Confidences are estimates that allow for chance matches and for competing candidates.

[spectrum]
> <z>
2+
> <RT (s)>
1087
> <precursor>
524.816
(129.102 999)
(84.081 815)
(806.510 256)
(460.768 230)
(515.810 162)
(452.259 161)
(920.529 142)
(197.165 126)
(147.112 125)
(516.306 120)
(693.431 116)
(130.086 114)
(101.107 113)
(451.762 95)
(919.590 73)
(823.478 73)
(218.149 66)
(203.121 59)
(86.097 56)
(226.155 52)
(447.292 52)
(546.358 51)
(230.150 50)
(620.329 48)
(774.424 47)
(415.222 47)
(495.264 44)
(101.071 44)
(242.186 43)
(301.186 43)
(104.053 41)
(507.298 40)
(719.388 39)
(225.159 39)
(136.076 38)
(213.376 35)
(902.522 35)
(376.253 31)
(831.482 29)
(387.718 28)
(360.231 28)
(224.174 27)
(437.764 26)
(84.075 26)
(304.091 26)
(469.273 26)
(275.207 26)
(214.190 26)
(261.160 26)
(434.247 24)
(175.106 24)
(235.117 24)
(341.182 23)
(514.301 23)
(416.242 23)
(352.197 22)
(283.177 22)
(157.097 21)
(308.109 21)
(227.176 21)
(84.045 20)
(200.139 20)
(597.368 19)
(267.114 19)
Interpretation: KPGSVKPHAK (confidence 99%)
PTMs: none
Formula: C47H81N15O12
Explained intensity: 66%
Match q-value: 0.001
Neutral mass: 1047.617 Da
Peptide ends: one end was not made by the enzyme
Matched peaks:
  147.112 y1
  218.149 y2
  452.259 y4
  823.478 y8
  920.529 y9
  460.768 y9(2+)
  226.155 b2
  283.177 b3
  469.273 b5
  597.368 b6
  831.482 b8
  416.242 b8(2+)
  902.522 b9
  451.762 b9(2+)
  129.102 y1-H2O
  130.086 y1-NH3
  200.139 y2-H2O
  434.247 y4-H2O
  352.197 b4-H2O
  101.107 a1
  515.810 p-H2O(2+)
  516.306 p-NH3(2+)
  341.182 internal-PGSV
  84.081 imm. K-NH3

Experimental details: The biological material was derived from Maribacter sp. MAR_2009_72. Recorded for this sample: strain: MAR_2009_72 (DSM 29384); material: cells; medium: HaHa_100V with 0.3 g/L casamino acids; treatment: galactose; dose: 2 g/L; time: harvest at OD600 0.25. Digestion: trypsin. MS2 spectra: HCD, acquired on Q Exactive HF.